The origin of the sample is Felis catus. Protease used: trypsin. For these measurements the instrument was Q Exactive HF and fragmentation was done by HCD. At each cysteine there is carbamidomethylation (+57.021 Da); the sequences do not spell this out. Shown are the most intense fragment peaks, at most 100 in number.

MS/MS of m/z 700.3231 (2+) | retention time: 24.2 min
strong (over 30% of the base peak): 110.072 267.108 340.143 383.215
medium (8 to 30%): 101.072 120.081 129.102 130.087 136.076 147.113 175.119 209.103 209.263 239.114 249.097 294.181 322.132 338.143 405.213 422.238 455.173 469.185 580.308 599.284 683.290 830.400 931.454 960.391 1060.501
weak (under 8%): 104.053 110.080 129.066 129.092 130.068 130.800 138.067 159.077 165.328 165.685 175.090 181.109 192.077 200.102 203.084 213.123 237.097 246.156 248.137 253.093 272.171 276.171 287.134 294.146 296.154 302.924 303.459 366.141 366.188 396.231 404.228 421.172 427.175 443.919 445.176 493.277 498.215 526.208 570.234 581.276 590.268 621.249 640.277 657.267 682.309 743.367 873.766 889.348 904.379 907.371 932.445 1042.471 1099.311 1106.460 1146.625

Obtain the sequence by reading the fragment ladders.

Precursor: m/z 700.3231; charge: 2+; neutral mass: 1398.632 Da.

Beginning at water plus a proton (19.018), read the y ions from the C-terminus:
y1 147.113: +128.095 = K
y2 294.181: +147.068 = F
y3 422.238: +128.057 = Q
y4 493.277: +71.039 = A
y5 580.308: +87.031 = S
y6 743.367: +163.059 = Y
y7 830.400: +87.033 = S
y8 931.454: +101.054 = T
y9 1060.501: +129.047 = E
Last y ion to MH+: 339.14 = residues left unassigned

For the b series, read from the N-terminus and start from a proton (1.007):
b2 203.084: +202.077 = tentatively A + M, or D + S, or T + T, order unknown
b3 340.143: +137.059 = H
b4 469.185: +129.042 = E
b5 570.234: +101.049 = T
b6 657.267: +87.033 = S
b8 907.371: +250.104 = tentatively S + Y, order unknown
b10 1106.460: +199.089 = tentatively A + Q, order unknown
How far from the last b ion to MH+ minus water? 275.17 = tentatively F + K, order unknown

Together the steps give (202.077 Da)HETSYSAQFK, with each open stretch written as its mass.

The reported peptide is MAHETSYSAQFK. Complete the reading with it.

202.077 Da is MA, whose residues add up to 202.078.
Total: 1398.624 Da calculated, 1398.632 Da from the precursor.

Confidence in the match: very strong, 99%
Assigned peaks: y1 = 147.11; y2 = 294.18; y3 = 422.24; y4 = 493.28; y5 = 580.31; y6 = 743.37; y7 = 830.40; y8 = 931.45; y9 = 1060.50; y10++ = 599.28; b2 = 203.08; b3 = 340.14; b4 = 469.19; b5 = 570.23; b6 = 657.27; b8 = 907.37; b10 = 1106.46; y1-H2O = 129.10; y1-NH3 = 130.09; y2-H2O = 276.17; y3-H2O = 404.23; y3-NH3 = 405.21; y9-H2O = 1042.47; y10-H2O++ = 590.27; b3-H2O = 322.13; b8-H2O = 889.35; b8-H2O++ = 445.18; b9-H2O = 960.39; a2 = 175.09; int SA = 159.08; int AH-CO = 181.11; int AQ = 200.10; int AH = 209.10; int HE-CO = 239.11; int HE-H2O = 249.10; int HE = 267.11; int SAQ = 287.13; int AHE = 338.14; imm. Q = 101.07; imm. M = 104.05; imm. H = 110.07; imm. F = 120.08; imm. Y = 136.08